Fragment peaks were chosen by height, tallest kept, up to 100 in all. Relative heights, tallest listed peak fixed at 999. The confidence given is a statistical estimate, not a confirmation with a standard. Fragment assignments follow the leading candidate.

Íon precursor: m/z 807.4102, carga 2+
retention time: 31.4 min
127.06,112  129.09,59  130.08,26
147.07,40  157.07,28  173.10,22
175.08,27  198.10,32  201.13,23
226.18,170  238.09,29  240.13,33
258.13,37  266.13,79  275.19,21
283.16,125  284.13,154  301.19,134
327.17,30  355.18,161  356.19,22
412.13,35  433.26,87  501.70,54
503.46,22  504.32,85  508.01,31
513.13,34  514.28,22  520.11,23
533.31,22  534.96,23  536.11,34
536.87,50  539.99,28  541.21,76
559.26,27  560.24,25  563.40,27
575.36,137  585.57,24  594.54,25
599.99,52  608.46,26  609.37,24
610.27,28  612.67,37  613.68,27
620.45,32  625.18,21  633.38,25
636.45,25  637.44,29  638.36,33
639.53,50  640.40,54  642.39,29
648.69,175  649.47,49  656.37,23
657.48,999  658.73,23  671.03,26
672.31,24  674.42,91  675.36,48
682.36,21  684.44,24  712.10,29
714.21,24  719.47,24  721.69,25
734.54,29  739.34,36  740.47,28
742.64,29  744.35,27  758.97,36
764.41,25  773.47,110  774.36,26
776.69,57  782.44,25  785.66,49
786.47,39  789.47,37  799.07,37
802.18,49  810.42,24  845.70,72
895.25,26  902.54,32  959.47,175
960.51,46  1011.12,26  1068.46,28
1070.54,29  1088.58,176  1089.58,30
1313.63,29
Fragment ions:
* 147.07 = y1 +K
* 275.19 = y3 +GA
* 433.26 = y5 +GT
* 504.32 = y6 +A
* 575.36 = y7 +A
* 674.42 = y8 +V
* 773.47 = y9 +V
* 902.54 = y10 +E
* 959.47 = y11 +G
* 1088.58 = y12 +E
* 1313.63 = y14 +PQ
* 657.48 = y14^2
* 173.10 = b1 +(carb)-E
* 301.19 = b2 +K
* 129.09 = y1-18
* 201.13 = y2-17
* 258.13 = y3-17
* 656.37 = y8-18
* 1070.54 = y12-18
* 283.16 = b2-18
* 284.13 = b2-17
* 638.36 = b5-17
* 684.44 = a6
* 675.36 = y8 iso1
* 774.36 = y9 iso1
* 960.51 = y11 iso1
* 1089.58 = y12 iso1
Rank 1: (carb)-EKPQEGEVVAAGTGAK 90%
Elemental formula: C67H112N20O26; Precursor error: +0.1 ppm; Matched intensity: 49%; Protein match: Co-chaperonin GroES (groES, A0ABU5LUF1); Protein positions: 33-48; Measured neutral mass: 1612.806 Da

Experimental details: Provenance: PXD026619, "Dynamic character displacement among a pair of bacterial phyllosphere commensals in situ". The study's record names Rhizobium sp. Leaf68 and Sphingomonas sp. Leaf257. Cell pellets lysed in urea with sonication, reduced, alkylated, trypsin digested, C18 desalted; analysed by nanoUPLC on Orbitrap Fusion Tribrid, 3% ACN/0.1% FA resolubilization. The proteins underwent trypsin digestion. Acquired on Orbitrap Fusion with HCD. Low-resolution MS/MS; allow 0.5 m/z on fragment masses.